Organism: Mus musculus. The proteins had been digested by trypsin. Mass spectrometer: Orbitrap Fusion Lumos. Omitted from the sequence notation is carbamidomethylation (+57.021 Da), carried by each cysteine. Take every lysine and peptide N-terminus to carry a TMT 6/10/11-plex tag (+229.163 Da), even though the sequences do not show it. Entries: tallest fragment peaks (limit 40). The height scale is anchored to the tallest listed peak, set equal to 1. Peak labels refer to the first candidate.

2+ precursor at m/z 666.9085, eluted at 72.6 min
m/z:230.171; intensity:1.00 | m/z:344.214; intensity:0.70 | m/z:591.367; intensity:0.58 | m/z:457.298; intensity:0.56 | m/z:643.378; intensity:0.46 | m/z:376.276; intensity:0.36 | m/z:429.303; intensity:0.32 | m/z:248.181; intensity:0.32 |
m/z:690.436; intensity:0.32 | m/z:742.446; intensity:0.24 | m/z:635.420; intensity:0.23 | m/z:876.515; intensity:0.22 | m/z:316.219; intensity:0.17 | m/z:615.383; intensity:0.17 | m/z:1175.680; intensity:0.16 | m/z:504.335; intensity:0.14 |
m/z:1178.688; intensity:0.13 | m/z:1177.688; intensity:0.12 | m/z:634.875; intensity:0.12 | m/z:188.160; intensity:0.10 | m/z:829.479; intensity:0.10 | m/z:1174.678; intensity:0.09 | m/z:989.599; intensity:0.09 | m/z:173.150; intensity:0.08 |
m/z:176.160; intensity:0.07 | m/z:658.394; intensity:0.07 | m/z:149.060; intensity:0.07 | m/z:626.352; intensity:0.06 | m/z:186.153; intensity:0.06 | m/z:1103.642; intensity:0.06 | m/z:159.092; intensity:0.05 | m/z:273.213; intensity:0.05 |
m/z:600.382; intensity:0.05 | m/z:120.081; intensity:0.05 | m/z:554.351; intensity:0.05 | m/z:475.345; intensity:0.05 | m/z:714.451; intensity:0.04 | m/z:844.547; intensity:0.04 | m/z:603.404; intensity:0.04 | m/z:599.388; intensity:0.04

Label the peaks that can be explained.
* 376.276 = y(1) +K
* 504.335 = y(2) +Q
* 591.367 = y(3) +S
* 690.436 = y(4) +V
* 876.515 = y(5) +W
* 989.599 = y(6) +L
* 344.214 = b(1) +N
* 457.298 = b(2) +L
* 643.378 = b(3) +W
* 742.446 = b(4) +V
* 829.479 = b(5) +S
* 626.352 = b(3)-NH3
* 316.219 = a(1)
* 429.303 = a(2)
* 615.383 = a(3)
* 714.451 = a(4)
* 658.394 = prec-NH3++
* 159.092 = W immonium
* 230.171 = intact tag

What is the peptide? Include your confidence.
NLWVSQK (prob. 99%)